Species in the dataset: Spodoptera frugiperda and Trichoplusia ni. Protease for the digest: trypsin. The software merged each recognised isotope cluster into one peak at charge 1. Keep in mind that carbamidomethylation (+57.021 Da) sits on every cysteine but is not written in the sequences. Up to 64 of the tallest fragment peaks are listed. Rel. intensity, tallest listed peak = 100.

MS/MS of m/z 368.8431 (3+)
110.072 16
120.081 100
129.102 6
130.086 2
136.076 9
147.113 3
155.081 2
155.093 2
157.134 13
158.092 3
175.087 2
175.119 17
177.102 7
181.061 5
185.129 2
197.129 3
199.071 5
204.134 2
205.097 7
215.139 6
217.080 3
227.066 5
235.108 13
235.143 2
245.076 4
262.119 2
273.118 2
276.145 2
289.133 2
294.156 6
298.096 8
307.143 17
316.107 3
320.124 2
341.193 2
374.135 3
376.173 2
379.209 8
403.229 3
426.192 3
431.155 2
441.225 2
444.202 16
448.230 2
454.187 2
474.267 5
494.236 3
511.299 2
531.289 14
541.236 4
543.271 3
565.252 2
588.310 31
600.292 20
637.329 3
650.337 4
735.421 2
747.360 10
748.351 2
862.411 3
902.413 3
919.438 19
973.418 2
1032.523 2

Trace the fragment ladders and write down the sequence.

A precursor at m/z 368.8431 with charge 3+ means a neutral mass of 1103.507 Da.

y ions, from the C-terminus, starting at water plus a proton (19.018):
y1 147.113: +128.095 = K
y2 307.143: +160.030 = C(+57.02)
y3 444.202: +137.059 = H
y4 543.271: +99.069 = V
y5 600.292: +57.021 = G
y6 747.360: +147.068 = F
Final y -> MH+: 357.15 = residues left unassigned

Reading, N- to C-terminus: [gap 357.15]FGVHCK (unresolved stretches are given as masses).

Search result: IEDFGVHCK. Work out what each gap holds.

Gap 357.15 -> IED (357.154)
The whole peptide comes to 1103.507 Da, against 1103.507 measured.

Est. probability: 0.99
Interpreted peaks: 110.072 = imm H, 120.081 = imm F, 129.102 = y1-18, 130.086 = y1-17, 147.113 = y1, 177.102 = internal FG-28, 205.097 = internal FG, 215.139 = a2, 217.080 = internal ED-28, 227.066 = internal ED-18, 245.076 = internal ED, 289.133 = y2-18, 294.156 = internal GVH, 298.096 = internal HC, 307.143 = y2, 320.124 = internal DFG, 426.192 = y3-18, 441.225 = internal FGVH, 444.202 = y3, 454.187 = internal GVHC, 543.271 = y4, 600.292 = y5, 747.360 = y6, 973.418 = y8-18